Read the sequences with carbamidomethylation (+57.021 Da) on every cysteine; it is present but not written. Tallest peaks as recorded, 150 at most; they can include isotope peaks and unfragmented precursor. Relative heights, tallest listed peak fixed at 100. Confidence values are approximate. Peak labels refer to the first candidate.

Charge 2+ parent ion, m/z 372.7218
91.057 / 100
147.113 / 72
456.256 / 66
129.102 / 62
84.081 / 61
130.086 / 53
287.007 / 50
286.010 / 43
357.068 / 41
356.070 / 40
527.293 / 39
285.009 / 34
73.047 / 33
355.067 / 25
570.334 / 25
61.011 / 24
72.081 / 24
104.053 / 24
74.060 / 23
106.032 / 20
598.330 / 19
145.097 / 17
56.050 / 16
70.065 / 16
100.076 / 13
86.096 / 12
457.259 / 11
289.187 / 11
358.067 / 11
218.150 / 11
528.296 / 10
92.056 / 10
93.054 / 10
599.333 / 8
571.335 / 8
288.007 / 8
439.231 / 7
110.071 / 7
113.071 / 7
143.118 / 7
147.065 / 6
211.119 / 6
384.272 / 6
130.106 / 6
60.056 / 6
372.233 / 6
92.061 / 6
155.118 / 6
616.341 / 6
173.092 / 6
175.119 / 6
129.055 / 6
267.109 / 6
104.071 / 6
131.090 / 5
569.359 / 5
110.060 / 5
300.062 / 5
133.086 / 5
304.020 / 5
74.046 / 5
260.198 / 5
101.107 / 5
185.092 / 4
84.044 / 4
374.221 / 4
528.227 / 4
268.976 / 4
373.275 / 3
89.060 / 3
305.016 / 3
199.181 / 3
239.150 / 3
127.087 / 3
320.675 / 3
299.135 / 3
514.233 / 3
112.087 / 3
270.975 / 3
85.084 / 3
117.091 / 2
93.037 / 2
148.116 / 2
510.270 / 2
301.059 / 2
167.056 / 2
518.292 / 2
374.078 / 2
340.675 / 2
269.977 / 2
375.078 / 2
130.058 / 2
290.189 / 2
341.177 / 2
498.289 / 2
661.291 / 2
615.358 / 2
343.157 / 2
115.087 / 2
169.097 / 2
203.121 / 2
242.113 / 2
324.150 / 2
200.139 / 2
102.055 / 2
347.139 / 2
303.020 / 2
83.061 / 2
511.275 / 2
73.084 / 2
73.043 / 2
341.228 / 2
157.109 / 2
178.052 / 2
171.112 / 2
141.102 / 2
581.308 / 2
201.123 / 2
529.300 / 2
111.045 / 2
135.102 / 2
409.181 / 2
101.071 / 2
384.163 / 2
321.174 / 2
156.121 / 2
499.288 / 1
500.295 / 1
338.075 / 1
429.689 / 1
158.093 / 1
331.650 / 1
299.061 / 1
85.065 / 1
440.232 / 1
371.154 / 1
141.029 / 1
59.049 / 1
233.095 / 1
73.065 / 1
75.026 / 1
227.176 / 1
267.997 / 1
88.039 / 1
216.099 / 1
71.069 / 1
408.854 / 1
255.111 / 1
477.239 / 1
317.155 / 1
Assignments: 147.11 y1, 218.15 y2, 289.19 y3, 341.23 b3, 456.26 b4, 527.29 b5, 598.33 b6, 129.10 y1-H2O, 130.09 y1-NH3, 200.14 y2-H2O, 201.12 y2-NH3, 211.12 b2-NH3, 439.23 b4-NH3, 510.27 b5-NH3, 581.31 b6-NH3, 570.33 a6, 84.08 immonium K-NH3, 86.10 immonium L/I, 88.04 immonium D, 101.11 immonium K, 112.09 immonium R-NH3, 85.08 immonium K-NH3 isotope, 130.11 y1-H2O isotope, 131.09 y1-NH3 isotope, 148.12 y1 isotope, 290.19 y3 isotope, 440.23 b4-NH3 isotope, 457.26 b4 isotope, 528.30 b5 isotope, 529.30 b5 2nd isotope, 571.34 a6 isotope, 599.33 b6 isotope
Best candidate: RALDAAK, probability 0.60 or other, probability 0.40

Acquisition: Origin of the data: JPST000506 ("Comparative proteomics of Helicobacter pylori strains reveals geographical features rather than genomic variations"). Experimental condition: organism: Helicobacter pylori. Protein cleavage by trypsin.